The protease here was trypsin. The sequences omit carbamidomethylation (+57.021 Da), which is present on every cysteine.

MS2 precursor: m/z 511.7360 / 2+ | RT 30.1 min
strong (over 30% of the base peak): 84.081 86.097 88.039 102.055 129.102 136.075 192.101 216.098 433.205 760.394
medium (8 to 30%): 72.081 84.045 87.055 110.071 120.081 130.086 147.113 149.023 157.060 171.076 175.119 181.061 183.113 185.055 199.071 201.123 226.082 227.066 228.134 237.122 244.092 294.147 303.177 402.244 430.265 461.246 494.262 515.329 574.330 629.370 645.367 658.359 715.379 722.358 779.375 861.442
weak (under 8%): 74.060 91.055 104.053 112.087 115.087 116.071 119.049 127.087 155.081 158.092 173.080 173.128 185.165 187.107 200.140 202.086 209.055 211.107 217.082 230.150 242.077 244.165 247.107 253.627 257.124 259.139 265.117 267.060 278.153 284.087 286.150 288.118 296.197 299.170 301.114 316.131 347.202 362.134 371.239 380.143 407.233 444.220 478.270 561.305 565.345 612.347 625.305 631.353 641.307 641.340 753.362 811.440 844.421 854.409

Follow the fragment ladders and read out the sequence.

The uncharged mass of the precursor at m/z 511.7360 (2+) is 1021.457 Da.

Reading from the C-terminal end, the y series starts at water plus a proton (19.018):
y1 147.113: +128.095 = K
y2 294.147: +147.034 = M(+15.99)
y3 407.233: +113.086 = L/I
y4 494.262: +87.029 = S
y5 625.305: +131.043 = M
y6 722.358: +97.053 = P
y7 779.375: +57.017 = G
From the end of the y ladder to the whole peptide (MH+): 243.09 = maybe D + Q, or E + N, or G + W; order not shown

b ions in order from the N-terminus, measured from a proton (1.007):
b2 244.092: +243.085 = maybe D + Q, or E + N, or G + W; order not shown
b3 301.114: +57.022 = G

Reading, N- to C-terminus: <gap 243.085>GPMSLM[Oxidation]K (unresolved stretches are given as masses). L is written for L/I.

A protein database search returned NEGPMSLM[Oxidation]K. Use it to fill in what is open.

243.085: NE, 243.086 by calculation
The whole peptide comes to 1021.457 Da, against 1021.457 measured.

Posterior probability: 95%
Ion assignments:
mz,ion
147.113,y1
294.147,y2
407.233,y3
494.262,y4
625.305,y5
722.358,y6
779.375,y7
244.092,b2
301.114,b3
129.102,y1-H2O
130.086,y1-NH3
230.150,y2-CH4SO
430.265,y4-CH4SO
561.305,y5-CH4SO
658.359,y6-CH4SO
715.379,y7-CH4SO
844.421,y8-CH4SO
226.082,b2-H2O
227.066,b2-NH3
284.087,b3-NH3
87.055,a1
216.098,a2
316.131,PMS internal
84.045,imm(E-H2O)
84.081,imm(K-NH3)
86.097,imm(L/I)
102.055,imm(E)
104.053,imm(M)